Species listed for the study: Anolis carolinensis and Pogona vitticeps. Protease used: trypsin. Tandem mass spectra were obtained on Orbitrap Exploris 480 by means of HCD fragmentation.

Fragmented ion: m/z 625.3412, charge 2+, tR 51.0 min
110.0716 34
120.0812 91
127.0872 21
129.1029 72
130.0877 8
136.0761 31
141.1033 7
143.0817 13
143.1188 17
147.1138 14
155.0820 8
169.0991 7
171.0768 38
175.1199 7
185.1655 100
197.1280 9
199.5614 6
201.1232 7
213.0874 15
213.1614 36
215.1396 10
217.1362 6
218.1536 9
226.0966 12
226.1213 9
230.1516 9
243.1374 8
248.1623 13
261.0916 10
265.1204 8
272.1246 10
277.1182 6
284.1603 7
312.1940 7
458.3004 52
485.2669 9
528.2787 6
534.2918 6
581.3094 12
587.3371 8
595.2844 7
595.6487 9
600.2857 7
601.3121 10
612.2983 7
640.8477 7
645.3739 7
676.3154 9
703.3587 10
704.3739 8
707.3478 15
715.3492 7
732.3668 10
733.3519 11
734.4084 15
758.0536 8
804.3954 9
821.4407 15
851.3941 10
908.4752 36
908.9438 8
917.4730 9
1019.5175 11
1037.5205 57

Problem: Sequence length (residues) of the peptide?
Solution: It contains 11 residues.

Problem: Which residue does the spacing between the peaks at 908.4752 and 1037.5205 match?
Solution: They sit 129.0453 apart, and that matches glutamate (E) (residue mass 129.0426).

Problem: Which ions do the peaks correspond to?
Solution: 147.1138 [y1], 248.1623 [y2], 458.3004 [y4], 587.3371 [y5], 734.4084 [y6], 821.4407 [y7], 908.4752 [y8], 1037.5205 [y9], 213.1614 [b2], 129.1029 [y1-H2O], 130.0877 [y1-NH3], 230.1516 [y2-H2O], 1019.5175 [y9-H2O], 185.1655 [a2], 197.1280 [internal IT-H2O], 215.1396 [internal IT], 243.1374 [internal IE], 277.1182 [internal FE], 312.1940 [internal PIT], 120.0812 [F immonium]

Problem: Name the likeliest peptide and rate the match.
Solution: VIESSFEPITK
Probability correct: 0.99
Not ruled out: none in contention